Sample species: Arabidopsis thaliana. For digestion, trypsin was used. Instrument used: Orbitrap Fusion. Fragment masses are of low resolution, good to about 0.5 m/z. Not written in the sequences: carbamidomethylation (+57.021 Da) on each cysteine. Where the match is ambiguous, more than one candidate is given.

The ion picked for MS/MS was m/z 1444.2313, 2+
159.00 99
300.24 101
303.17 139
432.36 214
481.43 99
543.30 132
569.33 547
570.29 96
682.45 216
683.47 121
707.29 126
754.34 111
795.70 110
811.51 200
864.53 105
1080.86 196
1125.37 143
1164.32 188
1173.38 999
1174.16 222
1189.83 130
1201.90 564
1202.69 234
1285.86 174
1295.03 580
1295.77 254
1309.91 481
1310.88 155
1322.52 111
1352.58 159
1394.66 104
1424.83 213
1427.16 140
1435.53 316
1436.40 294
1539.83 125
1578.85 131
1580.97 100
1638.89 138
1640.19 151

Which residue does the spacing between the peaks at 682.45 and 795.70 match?
Subtraction gives 113.25, which matches the residue mass of leucine or isoleucine (L/I) (113.08).

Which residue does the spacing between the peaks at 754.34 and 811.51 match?
Gap 57.17: glycine (G), residue mass 57.02.

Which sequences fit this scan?
  ALDWGPGGGPDLIVDDGGDATLLIHEGVK (almost certain, 99%)

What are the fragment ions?
300.24 [b3]; 303.17 [y3]; 432.36 [y4]; 543.30 [b5]; 569.33 [y5]; 570.29 [y5 isotope]; 682.45 [y6]; 683.47 [y6 isotope]; 754.34 [b8]; 795.70 [y7]; 811.51 [b9]; 1080.86 [y10]; 1164.32 [y24-H2O²⁺]; 1173.38 [y24²⁺]; 1201.90 [y25²⁺]; 1285.86 [y26-H2O²⁺]; 1295.03 [y26²⁺]; 1309.91 [y13]; 1310.88 [y13 isotope]; 1352.58 [y27²⁺]; 1424.83 [y14]; 1435.53 [p-H2O²⁺]; 1539.83 [y15]; 1578.85 [b16]; 1638.89 [y16]

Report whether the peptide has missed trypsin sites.
No, none.

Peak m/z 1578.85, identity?
m/z 1578.85 = b16; the first 16 residues (ALDWGPGGGPDLIVDD), charge 1+.

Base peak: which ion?
The peak at m/z 1173.38 is y24²⁺: the last 24 residues (PGGGPDLIVDDGGDATLLIHEGVK), charge 2+.

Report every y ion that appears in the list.
y3, y4, y5, y6, y7, y10, y13, y14, y15, y16, y24, y25, y26 and y27.